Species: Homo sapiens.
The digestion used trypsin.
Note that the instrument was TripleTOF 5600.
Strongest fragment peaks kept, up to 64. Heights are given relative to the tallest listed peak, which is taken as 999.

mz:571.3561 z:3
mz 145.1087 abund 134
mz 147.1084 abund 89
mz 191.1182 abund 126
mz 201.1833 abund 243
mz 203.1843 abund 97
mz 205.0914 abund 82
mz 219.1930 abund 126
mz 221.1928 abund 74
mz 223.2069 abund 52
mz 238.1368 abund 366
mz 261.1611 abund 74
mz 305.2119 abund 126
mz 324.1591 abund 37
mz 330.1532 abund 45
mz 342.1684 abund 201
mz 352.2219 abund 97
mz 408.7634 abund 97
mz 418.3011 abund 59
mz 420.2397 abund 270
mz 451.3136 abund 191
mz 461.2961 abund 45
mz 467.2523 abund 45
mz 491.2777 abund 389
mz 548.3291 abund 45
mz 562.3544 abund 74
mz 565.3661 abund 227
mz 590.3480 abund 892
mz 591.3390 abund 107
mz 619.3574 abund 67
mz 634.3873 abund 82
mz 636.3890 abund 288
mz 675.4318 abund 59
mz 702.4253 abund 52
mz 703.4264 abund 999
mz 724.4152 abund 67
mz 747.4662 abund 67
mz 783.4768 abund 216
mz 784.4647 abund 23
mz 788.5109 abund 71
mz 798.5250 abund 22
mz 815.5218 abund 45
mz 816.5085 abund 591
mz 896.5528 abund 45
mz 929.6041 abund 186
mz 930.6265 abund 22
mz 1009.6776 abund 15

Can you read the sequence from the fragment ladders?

For the precursor at m/z 571.3561 in charge state 3+, the neutral mass is 1711.046 Da.

Reading from the C-terminal end, the y series starts at water plus a proton (19.018):
y1 451.3136: +432.2958 = K(+304.21)
y2 565.3661: +114.0525 = N
y3 636.3890: +71.0229 = A
y4 783.4768: +147.0878 = F
y5 896.5528: +113.0760 = L/I
Delta (MH+ - last y): 815.50 = a gap that this step does not resolve

Stepping through the b ions from the N-terminus, beginning from a proton (1.007):
b1 420.2397: +419.2324 = D with the terminal +304.21
b2 491.2777: +71.0380 = A
b3 590.3480: +99.0703 = V
b4 703.4264: +113.0784 = L/I
b5 816.5085: +113.0821 = L/I
b6 929.6041: +113.0956 = L/I

The matched sequence, (+304.21)-DAVLLLFANK(+304.21), has a theoretical mass of 1711.049 Da. The masses do not tell L from I, so that choice is not read from the ladders.

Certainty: very strong
Identified fragments:
LF internal	261.16
whole tag	305.21
b1	420.24
y1	451.31
b2	491.28
y2-NH3	548.33
a3	562.35
y2	565.37
b3	590.35
y3	636.39
a4	675.43
b4	703.43
y4	783.48
b5	816.51
y5	896.55
b6	929.60